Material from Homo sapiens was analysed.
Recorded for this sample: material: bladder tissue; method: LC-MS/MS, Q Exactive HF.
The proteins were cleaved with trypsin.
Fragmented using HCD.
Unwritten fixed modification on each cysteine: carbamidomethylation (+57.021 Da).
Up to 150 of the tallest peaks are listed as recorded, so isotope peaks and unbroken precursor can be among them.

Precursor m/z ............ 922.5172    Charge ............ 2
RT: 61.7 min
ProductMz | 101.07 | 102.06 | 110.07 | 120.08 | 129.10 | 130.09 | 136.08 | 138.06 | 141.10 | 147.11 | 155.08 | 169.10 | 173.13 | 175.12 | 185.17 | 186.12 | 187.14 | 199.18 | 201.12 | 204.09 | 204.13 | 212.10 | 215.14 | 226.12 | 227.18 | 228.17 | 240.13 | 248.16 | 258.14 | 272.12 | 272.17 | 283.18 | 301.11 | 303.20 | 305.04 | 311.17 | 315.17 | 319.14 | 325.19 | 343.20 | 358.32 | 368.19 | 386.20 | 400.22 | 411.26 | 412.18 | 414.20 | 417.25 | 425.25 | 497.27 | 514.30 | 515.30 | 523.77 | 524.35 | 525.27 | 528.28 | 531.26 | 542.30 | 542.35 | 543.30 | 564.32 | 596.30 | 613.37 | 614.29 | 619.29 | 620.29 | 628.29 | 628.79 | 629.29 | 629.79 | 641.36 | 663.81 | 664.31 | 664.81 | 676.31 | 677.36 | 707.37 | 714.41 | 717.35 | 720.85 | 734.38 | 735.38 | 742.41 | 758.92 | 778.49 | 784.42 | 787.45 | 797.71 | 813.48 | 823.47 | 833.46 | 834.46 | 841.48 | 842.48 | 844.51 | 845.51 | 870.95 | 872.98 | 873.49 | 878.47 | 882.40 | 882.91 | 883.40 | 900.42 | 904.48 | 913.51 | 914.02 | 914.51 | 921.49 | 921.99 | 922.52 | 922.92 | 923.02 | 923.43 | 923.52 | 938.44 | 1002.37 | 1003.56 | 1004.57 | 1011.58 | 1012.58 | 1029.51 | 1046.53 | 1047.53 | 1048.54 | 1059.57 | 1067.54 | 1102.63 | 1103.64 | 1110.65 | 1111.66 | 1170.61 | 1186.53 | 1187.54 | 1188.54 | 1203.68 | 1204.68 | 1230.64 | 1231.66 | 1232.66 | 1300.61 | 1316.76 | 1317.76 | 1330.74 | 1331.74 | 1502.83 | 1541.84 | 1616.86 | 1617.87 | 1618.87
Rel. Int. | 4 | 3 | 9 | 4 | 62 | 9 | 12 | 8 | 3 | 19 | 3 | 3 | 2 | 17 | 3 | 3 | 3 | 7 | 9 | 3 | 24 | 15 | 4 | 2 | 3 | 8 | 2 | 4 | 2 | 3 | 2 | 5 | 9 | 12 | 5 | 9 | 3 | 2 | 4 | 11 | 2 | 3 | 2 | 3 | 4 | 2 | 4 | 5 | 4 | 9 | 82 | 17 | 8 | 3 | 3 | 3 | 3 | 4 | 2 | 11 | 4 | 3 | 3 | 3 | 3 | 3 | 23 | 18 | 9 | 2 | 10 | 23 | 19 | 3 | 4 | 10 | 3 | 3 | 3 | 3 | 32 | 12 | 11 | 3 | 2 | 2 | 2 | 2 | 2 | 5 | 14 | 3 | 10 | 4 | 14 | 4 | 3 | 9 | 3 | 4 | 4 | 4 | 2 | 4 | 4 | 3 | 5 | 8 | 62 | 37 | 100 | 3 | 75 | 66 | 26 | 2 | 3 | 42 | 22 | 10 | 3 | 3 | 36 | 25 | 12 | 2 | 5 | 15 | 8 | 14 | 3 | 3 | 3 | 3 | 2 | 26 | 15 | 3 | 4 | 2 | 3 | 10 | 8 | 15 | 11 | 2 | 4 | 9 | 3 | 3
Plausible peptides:
1. VKDGQLTVGLVGYPNVGK - 99%
Formula: C83H138N22O25
Theoretical neutral mass: 1843.0203 Da
Error: -0.3 ppm
Bonds covered: 16 of 17
Protein match: Large subunit GTPase 1 homolog (LSG1, Q9H089)
Position in protein: 382-399
Taxon: Homo sapiens
Order taken from the database: G9-L10
Fragment matches:
101.07: immonium Q
129.10: y1-H2O+
130.09: y1-NH3+
136.08: immonium Y
147.11: y1+
173.13: int TV-CO
186.12: y2-H2O+
187.14: int LT-CO
201.12: int TV
204.13: y2+
212.10: int PN
215.14: int LT
228.17: b2+
240.13: int TVG-H2O
258.14: int TVG
301.11: int DGQ
303.20: y3+
311.17: int PNV
325.19: b3-H2O+
343.20: b3+
368.19: int PNVG
400.22: b4+
414.20: int DGQL
417.25: y4+
497.27: y5-NH3+
514.30: y5+
515.30: y5+ iso1
528.28: b5+
613.37: a6+
641.36: b6+
677.36: y6+
714.41: b14++
717.35: y7-NH3+
734.38: y7+
735.38: y7+ iso1
742.41: b7+
813.48: a8+
823.47: b8-H2O+
833.46: y8+
834.46: y8+ iso1
841.48: b8+
842.48: b8+ iso1
872.98: y17++
873.49: y17++ iso1
913.51: precursor-H2O++
914.02: precursor-H2O++ iso1
922.52: precursor++
923.02: precursor++ iso1
923.52: precursor++ iso2
1003.56: y10+
1004.57: y10+ iso1
1011.58: b10+
1012.58: b10+ iso1
1102.63: y11+
1103.64: y11+ iso1
1110.65: b11+
1111.66: b11+ iso1
1203.68: y12+
1204.68: y12+ iso1
1316.76: y13+
1317.76: y13+ iso1
1330.74: b13+
1331.74: b13+ iso1
1541.84: b15+
1616.86: y16+
1617.87: y16+ iso1
1618.87: y16+ iso2